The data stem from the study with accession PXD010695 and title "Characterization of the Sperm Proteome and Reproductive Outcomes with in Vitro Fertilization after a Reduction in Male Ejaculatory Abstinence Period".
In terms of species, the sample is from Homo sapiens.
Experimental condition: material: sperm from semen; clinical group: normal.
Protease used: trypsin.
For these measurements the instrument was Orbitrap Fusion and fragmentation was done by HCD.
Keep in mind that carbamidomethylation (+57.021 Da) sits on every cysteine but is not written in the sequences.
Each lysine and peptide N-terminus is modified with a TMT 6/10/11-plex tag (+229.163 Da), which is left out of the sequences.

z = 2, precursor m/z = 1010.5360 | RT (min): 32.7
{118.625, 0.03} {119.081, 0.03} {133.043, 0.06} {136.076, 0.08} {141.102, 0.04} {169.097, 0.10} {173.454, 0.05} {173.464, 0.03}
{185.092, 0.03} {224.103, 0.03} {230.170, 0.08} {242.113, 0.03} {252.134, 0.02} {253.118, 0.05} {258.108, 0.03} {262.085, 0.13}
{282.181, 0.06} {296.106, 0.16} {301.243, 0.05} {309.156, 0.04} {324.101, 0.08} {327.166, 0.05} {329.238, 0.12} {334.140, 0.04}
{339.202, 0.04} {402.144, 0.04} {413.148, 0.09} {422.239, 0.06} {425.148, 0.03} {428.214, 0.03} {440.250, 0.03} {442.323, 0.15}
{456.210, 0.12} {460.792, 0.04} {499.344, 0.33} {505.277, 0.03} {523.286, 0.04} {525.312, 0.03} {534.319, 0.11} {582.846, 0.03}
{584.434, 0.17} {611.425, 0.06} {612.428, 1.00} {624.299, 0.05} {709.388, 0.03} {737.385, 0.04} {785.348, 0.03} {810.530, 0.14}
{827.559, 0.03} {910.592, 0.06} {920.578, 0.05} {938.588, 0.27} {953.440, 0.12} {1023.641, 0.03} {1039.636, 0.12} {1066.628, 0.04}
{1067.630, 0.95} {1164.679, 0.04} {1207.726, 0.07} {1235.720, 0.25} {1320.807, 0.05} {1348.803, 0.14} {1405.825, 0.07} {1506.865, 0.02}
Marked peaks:
- y2 +YA, 253.12
- y3 +C, 413.15
- y7, 785.35
- y9 +PA, 953.44
- b1 +V, 329.24
- b2 +L, 442.32
- b3 +G, 499.34
- b4 +L, 612.43
- b6 +PT, 810.53
- b7 +Q, 938.59
- b8 +E, 1067.63
- b9 +P, 1164.68
- b10 +A, 1235.72
- b11 +L, 1348.80
- b12 +G, 1405.83
- b13 +T, 1506.87
- b7-H2O, 920.58
- a1, 301.24
- a4, 584.43
- a7, 910.59
- a8, 1039.64
- a10, 1207.73
- a11, 1320.81
- PA-CO internal, 141.10
- PA internal, 169.10
- QE internal, 258.11
- TC internal, 262.09
- PAL internal, 282.18
- CY-CO internal, 296.11
- PTQ-H2O internal, 309.16
- CY internal, 324.10
- PTQ internal, 327.17
- PALG internal, 339.20
- TCY internal, 425.15
- LPTQ internal, 440.25
- PTQE internal, 456.21
- PTQEPA internal, 624.30
- imm C(cam), 133.04
- imm Y, 136.08
- tag ion, 230.17
Likeliest peptide: VLGLPTQEPALGTTCYA
Confidence in the match: 99%
PTMs: only the fixed ones
Chemical formula: C87[13C]4H147N20[15N]O28S
Precursor mass error: +1.2 ppm
Explained intensity: 86%
Cleavages seen: 14 of 16
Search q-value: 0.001
Source protein: Kallikrein-2 (KLK2, P20151)
Position in protein: 138-154
Precursor neutral mass: 2019.057 Da
Peptide ends: one end was not made by the enzyme